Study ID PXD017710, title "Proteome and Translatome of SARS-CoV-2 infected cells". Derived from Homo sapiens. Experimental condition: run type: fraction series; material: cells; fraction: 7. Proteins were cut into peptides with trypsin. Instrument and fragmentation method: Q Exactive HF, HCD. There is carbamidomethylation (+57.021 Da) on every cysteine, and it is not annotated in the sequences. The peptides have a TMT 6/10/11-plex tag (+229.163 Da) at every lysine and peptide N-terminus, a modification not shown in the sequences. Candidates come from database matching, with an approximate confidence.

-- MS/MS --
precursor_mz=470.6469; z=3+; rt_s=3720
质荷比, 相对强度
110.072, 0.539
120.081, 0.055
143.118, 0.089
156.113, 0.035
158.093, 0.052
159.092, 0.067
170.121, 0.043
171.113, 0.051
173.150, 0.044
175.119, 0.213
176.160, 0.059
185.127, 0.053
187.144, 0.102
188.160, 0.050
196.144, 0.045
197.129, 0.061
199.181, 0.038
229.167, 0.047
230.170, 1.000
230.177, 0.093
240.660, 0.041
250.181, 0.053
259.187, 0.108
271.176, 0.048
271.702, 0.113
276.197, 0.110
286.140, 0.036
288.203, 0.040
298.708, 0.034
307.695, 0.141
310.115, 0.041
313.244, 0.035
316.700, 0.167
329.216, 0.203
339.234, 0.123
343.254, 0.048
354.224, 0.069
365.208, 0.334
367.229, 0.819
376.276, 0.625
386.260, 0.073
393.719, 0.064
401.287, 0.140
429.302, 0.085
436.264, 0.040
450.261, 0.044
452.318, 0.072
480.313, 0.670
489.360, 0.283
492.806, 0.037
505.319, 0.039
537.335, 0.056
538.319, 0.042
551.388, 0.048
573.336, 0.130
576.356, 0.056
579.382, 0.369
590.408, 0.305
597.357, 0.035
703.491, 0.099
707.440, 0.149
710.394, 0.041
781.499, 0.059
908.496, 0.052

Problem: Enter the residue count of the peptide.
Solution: Its length is 8 residues.

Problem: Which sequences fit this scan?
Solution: HLVQITIK, high, 99%

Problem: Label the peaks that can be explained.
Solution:
imm. H: 110.072
intact tag: 230.170
b2²⁺: 240.660
a1: 339.234
b4²⁺: 354.224
b1: 367.229
y1: 376.276
a2: 452.318
b2: 480.313
y2: 489.360
a3: 551.388
b3: 579.382
y3: 590.408
y4: 703.491
b4: 707.440

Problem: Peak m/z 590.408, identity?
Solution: You are looking at y3 at m/z 590.408, which corresponds to the last 3 residues (TIK), charge 1+.

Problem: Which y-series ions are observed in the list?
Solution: y1, y2, y3 and y4.

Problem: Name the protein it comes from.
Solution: Translation initiation factor IF-3, mitochondrial (MTIF3, Q9H2K0), residues 187 to 194.